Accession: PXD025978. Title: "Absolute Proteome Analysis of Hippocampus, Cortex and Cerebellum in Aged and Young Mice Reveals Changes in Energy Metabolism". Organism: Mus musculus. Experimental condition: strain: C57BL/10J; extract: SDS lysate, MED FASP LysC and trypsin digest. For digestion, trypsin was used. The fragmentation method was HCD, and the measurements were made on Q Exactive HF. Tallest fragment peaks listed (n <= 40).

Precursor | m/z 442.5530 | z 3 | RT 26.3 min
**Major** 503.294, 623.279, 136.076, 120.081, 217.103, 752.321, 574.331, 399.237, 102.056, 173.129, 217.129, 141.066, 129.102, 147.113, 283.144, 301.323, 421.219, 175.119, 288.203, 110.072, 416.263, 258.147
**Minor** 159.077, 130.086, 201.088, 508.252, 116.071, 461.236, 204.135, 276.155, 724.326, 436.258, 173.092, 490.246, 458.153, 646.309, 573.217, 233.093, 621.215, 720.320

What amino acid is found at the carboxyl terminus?
R, that is, arginine.

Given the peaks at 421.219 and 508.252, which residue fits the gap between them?
The residue mass of serine (S) is 87.032, which matches the gap of 87.033.

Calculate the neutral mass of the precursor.
1324.637 Da, obtained as 3 × (m/z − 1.00728).

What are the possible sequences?
RTYSDEASQLR
Confidence: almost certain

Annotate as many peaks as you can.
| m/z | ion |
|---|---|
| 102.056 | immonium E |
| 136.076 | immonium Y |
| 141.066 | int(AS-H2O) |
| 159.077 | int(AS) |
| 173.092 | int(EA-CO) |
| 175.119 | y1+ |
| 201.088 | int(EA) |
| 288.203 | y2+ |
| 399.237 | y3-NH3+ |
| 416.263 | y3+ |
| 421.219 | b3+ |
| 490.246 | b4-H2O+ |
| 503.294 | y4+ |
| 508.252 | b4+ |
| 574.331 | y5+ |
| 623.279 | b5+ |
| 724.326 | a6+ |
| 752.321 | b6+ |